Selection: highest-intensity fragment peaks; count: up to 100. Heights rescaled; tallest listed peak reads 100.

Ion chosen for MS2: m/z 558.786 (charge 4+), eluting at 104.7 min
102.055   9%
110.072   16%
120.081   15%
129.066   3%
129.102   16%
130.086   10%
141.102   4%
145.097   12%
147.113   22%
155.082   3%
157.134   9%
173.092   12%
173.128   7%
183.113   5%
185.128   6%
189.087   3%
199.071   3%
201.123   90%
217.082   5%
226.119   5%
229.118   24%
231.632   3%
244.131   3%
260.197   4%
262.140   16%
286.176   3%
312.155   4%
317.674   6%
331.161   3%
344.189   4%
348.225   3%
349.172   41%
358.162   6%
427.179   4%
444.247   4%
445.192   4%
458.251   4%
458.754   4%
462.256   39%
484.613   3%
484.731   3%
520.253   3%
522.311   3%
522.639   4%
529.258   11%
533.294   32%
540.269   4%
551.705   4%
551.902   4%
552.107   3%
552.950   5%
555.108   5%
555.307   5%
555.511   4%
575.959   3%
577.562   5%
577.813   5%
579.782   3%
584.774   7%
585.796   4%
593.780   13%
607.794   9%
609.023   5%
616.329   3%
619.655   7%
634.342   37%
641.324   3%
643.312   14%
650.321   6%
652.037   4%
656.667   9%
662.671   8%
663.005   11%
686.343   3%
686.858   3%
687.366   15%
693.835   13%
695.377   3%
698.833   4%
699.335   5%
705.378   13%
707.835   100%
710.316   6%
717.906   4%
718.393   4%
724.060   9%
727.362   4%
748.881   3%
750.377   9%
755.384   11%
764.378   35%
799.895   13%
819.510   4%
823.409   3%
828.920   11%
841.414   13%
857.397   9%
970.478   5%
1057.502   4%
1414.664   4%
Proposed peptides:
1. DLESLFHRSEAELATALSDK (near certain)
PTMs: none
Formula: C96H154N26O35
Monoisotopic mass: 2231.1070 Da
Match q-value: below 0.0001
From protein: Lamin-B2 (Lmnb2, P21619)
Taxon: Mus musculus
Measured neutral mass: 2231.115 Da
Ions assigned:
* 102.055 = immonium E
* 110.072 = immonium H
* 120.081 = immonium F
* 129.102 = y1-H2O
* 130.086 = y1-NH3
* 145.097 = int(AT-CO)
* 147.113 = y1
* 155.082 = int(AT-H2O)
* 157.134 = int(LA-CO)
* 173.092 = int(AT)
* 185.128 = int(LA)
* 189.087 = int(ES-CO)
* 199.071 = int(ES-H2O)
* 201.123 = a2
* 217.082 = int(ES)
* 229.118 = b2
* 231.632 = y4^2
* 244.131 = y2-H2O
* 262.140 = y2
* 286.176 = int(LAT)
* 317.674 = y6^2
* 331.161 = y3-H2O
* 344.189 = y7-H2O^2
* 349.172 = y3
* 358.162 = b3
* 427.179 = b4-H2O
* 444.247 = y4-H2O
* 445.192 = b4
* 462.256 = y4
* 533.294 = y5
* 540.269 = b5-H2O
* 607.794 = b10^2
* 616.329 = y6-H2O
* 634.342 = y6
* 643.312 = b11^2
* 686.858 = y13-H2O^2
* 687.366 = y7-H2O
* 698.833 = b12-H2O^2
* 699.335 = b12-H2O^2 M+1
* 705.378 = y7
* 707.835 = b12^2
* 764.378 = b13^2
* 799.895 = b14^2
* 828.920 = y15-H2O^2
* 841.414 = b15-H2O^2
* 1414.664 = b12

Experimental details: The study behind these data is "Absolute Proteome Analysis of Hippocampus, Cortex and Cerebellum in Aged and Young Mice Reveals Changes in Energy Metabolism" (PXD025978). Biological source: Mus musculus. The protease here was trypsin. Acquisition: HCD on Q Exactive HF.